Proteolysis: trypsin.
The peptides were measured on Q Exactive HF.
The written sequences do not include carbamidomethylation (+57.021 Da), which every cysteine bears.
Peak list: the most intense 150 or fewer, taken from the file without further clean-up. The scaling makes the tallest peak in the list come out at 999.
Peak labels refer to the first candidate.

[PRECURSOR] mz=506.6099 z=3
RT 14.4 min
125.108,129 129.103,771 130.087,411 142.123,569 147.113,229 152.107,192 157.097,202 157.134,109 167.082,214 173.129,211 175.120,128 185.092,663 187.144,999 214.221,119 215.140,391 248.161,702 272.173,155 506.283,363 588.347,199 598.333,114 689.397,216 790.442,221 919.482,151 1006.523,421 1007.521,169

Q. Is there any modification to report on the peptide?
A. Negative.

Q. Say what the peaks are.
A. y1 at 175.120, y2 at 272.173, y5 at 588.347, y6 at 689.397, y7 at 790.442, y8 at 919.482, y9 at 1006.523, b2 at 215.140, a2 at 187.144, y9+i at 1007.521

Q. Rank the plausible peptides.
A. LTPSISETTSKTPR, firm, 99%

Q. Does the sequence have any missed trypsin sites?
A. 1, C-terminal to K11.

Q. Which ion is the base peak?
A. Ion a2 is the peak at m/z 187.144: the first 2 residues (LT), charge 1+, minus CO.